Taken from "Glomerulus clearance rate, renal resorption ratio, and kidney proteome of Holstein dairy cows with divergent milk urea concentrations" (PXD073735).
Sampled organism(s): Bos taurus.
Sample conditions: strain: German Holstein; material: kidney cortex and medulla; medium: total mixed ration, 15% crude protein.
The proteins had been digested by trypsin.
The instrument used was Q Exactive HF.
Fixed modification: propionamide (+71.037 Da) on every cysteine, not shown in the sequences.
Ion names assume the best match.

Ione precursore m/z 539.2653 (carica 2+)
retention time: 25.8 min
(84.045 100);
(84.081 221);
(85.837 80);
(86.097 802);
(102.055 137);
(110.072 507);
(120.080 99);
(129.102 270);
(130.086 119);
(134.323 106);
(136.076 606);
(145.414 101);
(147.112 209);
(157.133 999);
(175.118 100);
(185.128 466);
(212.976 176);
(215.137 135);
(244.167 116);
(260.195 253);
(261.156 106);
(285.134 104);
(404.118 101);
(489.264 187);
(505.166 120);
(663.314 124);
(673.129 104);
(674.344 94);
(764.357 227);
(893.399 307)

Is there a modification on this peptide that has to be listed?
Negative.

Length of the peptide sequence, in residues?
10 residues.

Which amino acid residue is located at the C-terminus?
Lysine, symbol K.

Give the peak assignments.
147.112 [y1 +K] | 260.195 [y2 +L] | 489.264 [y5 +GGD] | 663.314 [y6 +C] | 764.357 [y7 +T] | 893.399 [y8 +E] | 185.128 [b2 +AL] | 129.102 [y1-H2O] | 130.086 [y1-NH3] | 157.133 [a2] | 404.118 [int. CGGD] | 84.045 [imm. E-H2O] | 84.081 [imm. K-NH3] | 86.097 [imm. L/I] | 102.055 [imm. E]

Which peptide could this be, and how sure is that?
ALETCGGDLK
Certainty: 99%